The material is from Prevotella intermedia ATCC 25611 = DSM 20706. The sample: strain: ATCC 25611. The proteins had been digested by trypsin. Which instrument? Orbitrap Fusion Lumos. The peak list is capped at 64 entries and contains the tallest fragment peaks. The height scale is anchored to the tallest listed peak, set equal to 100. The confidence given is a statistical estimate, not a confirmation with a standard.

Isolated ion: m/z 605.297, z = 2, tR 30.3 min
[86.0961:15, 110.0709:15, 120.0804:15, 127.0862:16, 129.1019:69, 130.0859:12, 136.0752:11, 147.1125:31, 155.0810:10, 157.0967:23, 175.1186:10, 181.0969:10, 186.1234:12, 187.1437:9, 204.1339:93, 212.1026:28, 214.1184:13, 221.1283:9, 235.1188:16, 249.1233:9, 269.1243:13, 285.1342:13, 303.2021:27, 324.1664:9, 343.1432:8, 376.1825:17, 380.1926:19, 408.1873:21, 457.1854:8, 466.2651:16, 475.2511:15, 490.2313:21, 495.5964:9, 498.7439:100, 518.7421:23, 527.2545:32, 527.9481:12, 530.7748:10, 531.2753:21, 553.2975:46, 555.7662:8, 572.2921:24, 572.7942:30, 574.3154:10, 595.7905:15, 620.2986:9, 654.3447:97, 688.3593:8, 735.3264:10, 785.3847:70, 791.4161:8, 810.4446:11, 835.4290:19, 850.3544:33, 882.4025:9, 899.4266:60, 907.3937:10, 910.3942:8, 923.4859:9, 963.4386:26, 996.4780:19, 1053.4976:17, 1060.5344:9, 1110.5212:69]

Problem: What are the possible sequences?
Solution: VGGPNMTSYVGK (confidence 99%)

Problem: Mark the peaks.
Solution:
  127.09 GP-CO internal
  129.10 a2
  130.09 y1-NH3
  136.08 imm. Y
  147.11 y1
  155.08 GP internal
  157.10 b2
  186.12 a3
  204.13 y2
  212.10 PN internal
  214.12 b3
  269.12 GPN internal
  303.20 y3
  343.14 PNM internal
  408.19 b5-NH3
  466.27 y4
  490.23 y9-NH3 2+
  498.74 y9 2+
  518.74 y10-NH3 2+
  527.25 y10 2+
  553.30 y5
  555.77 y11 2+
  654.34 y6
  785.38 y7
  882.40 y8-NH3
  899.43 y8
  907.39 b9
  996.48 y9
  1053.50 y10
  1110.52 y11
Another precursor seems to contribute: M[+15.9949]PQFNVVNDK, charge 2, m/z 604.29; its peaks: y3 376.18, y4 475.25, y5 574.32, y6 688.36, y7 835.43, y9 1060.53